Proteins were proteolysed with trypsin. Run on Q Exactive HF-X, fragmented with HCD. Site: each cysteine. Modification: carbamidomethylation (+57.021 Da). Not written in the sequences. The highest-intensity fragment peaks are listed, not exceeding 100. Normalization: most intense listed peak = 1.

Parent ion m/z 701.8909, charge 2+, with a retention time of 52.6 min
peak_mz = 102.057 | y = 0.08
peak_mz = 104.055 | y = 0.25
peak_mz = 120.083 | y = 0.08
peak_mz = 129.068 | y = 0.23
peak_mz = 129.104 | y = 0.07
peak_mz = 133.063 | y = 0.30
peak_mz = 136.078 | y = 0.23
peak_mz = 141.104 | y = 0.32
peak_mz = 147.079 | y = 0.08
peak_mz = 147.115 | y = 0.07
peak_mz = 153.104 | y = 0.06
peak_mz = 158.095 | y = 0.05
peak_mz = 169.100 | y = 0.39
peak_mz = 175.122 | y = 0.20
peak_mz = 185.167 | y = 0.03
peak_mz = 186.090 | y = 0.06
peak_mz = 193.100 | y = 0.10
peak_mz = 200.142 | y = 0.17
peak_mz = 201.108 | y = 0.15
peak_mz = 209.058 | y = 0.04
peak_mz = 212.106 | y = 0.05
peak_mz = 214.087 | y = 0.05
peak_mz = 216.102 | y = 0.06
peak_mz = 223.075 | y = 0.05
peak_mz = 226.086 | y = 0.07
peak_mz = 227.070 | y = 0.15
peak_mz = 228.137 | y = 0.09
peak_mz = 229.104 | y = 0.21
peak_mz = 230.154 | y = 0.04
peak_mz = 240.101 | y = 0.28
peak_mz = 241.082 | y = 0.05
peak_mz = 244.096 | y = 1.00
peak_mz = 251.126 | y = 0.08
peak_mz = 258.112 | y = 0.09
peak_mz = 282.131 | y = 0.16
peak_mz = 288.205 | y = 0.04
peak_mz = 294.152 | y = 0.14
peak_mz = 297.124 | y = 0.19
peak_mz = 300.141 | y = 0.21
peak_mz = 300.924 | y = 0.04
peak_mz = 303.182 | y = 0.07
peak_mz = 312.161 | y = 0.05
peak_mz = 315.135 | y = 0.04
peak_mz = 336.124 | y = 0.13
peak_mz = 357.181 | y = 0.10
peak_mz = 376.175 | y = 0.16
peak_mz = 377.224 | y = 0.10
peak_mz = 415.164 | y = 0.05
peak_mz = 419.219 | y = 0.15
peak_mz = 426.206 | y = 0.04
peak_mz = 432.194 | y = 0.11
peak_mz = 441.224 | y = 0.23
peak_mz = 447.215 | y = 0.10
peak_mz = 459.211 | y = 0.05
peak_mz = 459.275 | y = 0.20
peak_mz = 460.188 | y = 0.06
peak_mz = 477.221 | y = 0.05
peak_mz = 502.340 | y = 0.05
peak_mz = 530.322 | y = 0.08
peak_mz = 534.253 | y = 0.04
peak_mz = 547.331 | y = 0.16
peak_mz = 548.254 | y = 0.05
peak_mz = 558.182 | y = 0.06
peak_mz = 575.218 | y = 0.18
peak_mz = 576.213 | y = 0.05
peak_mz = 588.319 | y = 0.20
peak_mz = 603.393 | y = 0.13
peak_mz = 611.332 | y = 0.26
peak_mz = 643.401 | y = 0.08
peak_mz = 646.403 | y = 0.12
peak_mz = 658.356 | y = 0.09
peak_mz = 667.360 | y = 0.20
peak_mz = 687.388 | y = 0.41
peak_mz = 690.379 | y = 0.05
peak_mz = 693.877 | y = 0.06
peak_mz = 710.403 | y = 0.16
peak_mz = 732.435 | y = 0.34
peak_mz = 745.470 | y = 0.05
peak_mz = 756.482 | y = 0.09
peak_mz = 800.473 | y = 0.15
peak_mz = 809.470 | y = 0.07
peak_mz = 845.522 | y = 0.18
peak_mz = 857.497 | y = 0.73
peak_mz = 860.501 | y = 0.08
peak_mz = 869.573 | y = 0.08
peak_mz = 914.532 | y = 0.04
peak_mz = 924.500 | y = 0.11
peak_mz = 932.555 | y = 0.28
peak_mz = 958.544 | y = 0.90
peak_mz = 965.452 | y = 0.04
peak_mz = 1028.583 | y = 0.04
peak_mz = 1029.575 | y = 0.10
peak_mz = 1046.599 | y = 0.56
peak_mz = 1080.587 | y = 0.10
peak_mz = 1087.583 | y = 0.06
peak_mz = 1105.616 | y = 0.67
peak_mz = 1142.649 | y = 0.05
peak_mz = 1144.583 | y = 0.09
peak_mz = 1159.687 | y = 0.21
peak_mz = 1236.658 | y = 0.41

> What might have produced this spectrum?
1) DQINSIETTLIR, probability 0.99

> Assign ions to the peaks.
[(102.057, "imm E"), (158.095, "y1-NH3+"), (175.122, "y1+"), (216.102, "a2+"), (226.086, "b2-H2O+"), (227.070, "b2-NH3+"), (244.096, "b2+"), (288.205, "y2+"), (357.181, "b3+"), (502.340, "y4+"), (603.393, "y5+"), (732.435, "y6+"), (845.522, "y7+"), (932.555, "y8+"), (1028.583, "y9-H2O+"), (1029.575, "y9-NH3+"), (1046.599, "y9+"), (1142.649, "y10-NH3+"), (1159.687, "y10+")]
Apparently also in the isolation window: APMFTGIVEGVGAR/2 at m/z 702.88, with b2+ 169.100, b3+ 300.141, y3+ 303.182, b4+ 447.215, y5+ 459.275, y6+ 588.319, y7+ 687.388, y8+ 800.473, y9+ 857.497, y10+ 958.544, y11+ 1105.616, y12+ 1236.658